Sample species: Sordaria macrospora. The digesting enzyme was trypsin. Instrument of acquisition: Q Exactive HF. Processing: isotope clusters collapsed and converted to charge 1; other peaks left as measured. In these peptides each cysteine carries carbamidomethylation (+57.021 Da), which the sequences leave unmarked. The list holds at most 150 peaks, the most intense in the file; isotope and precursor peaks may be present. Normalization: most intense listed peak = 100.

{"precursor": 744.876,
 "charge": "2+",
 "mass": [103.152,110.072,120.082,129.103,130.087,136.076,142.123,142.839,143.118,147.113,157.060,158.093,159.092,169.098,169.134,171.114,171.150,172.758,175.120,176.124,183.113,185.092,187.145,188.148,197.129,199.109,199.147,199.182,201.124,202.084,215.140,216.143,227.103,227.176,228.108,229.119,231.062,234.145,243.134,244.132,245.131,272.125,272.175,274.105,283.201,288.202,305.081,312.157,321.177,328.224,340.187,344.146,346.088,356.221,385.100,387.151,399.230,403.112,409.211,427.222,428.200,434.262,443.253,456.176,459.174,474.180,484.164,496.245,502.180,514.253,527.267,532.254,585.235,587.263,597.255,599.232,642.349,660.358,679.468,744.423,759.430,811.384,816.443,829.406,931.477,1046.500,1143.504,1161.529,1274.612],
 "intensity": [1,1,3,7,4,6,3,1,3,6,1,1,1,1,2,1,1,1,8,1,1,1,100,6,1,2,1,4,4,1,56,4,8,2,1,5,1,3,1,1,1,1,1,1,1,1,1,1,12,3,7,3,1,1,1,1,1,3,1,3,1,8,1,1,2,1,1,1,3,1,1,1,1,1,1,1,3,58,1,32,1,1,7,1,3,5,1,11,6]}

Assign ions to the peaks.
129.103 = y1-H2O; 130.087 = y1-NH3; 147.113 = y1; 183.113 = int(IS-H2O); 187.145 = a2; 188.148 = a2 13C; 197.129 = b2-H2O; 199.109 = int(PE-CO); 199.182 = int(LI-CO); 201.124 = int(IS); 215.140 = b2; 216.143 = b2 13C; 227.103 = int(PE); 227.176 = int(LI); 228.108 = int(PE) 13C; 229.119 = int(ID); 231.062 = int(DD); 234.145 = y2; 243.134 = int(EI); 272.125 = int(DGV); 321.177 = y3; 328.224 = b3; 340.187 = int(PEI); 344.146 = int(IDD); 346.088 = int(DDD); 387.151 = int(DDGV); 403.112 = int(DDDG); 427.222 = int(PEIS); 434.262 = y4; 443.253 = b4; 459.174 = int(IDDD); 514.253 = int(PEISS); 642.349 = y6-H2O; 660.358 = y6; 759.430 = y7; 811.384 = b8-H2O; 816.443 = y8; 931.477 = y9; 1046.500 = y10; 1161.529 = y11; 1274.612 = y12

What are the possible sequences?
TLIDDDGVPEISSK, confident, 99%

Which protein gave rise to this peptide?
Probable acetate kinase (SMACR_04303, A0A8S8ZY34), residues 100 to 113.

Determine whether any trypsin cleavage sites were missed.
None.